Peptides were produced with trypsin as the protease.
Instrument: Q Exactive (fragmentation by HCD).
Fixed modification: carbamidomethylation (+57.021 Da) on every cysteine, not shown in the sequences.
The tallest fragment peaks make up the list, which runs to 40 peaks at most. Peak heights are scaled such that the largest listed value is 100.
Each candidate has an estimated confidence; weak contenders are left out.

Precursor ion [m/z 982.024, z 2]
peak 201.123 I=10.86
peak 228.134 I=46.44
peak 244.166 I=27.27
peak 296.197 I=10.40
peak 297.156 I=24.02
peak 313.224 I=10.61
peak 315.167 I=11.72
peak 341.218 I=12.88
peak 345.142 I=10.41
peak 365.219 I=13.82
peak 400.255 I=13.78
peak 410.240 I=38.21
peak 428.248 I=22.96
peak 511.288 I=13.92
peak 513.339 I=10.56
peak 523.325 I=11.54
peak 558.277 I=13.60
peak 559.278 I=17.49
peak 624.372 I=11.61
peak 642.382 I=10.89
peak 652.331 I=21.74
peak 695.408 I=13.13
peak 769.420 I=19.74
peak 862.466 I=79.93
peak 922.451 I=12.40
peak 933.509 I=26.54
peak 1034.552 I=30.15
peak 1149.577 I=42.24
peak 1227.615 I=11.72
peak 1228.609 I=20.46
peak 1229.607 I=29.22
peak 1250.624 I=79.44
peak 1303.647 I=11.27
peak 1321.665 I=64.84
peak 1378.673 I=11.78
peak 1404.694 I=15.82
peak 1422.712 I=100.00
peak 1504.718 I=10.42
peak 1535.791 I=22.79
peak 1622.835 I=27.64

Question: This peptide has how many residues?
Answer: Its length is 20 residues.

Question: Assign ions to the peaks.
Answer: 244.166 is y2; 652.331 is y6; 862.466 is y8; 933.509 is y9; 1034.552 is y10; 1149.577 is y11; 1250.624 is y12; 1321.665 is y13; 1422.712 is y14; 1535.791 is y15; 1622.835 is y16; 228.134 is b3; 341.218 is b4; 428.248 is b5; 642.382 is b7; 1303.647 is y13-H2O; 1404.694 is y14-H2O; 410.240 is b5-H2O; 523.325 is b6-H2O; 624.372 is b7-H2O; 695.408 is b8-H2O; 313.224 is a4; 400.255 is a5; 201.123 is int(LS)

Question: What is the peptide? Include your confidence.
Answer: GGILSLTATDTAPLSGTYPK
Estimated probability: 0.99
Not ruled out: -

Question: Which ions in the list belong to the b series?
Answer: b3, b4, b5 and b7.

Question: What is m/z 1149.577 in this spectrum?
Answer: Assignment for m/z 1149.577: y11, i.e. the last 11 residues (DTAPLSGTYPK), charge 1+.

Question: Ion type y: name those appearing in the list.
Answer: y2, y6, y8, y9, y10, y11, y12, y13, y14, y15 and y16.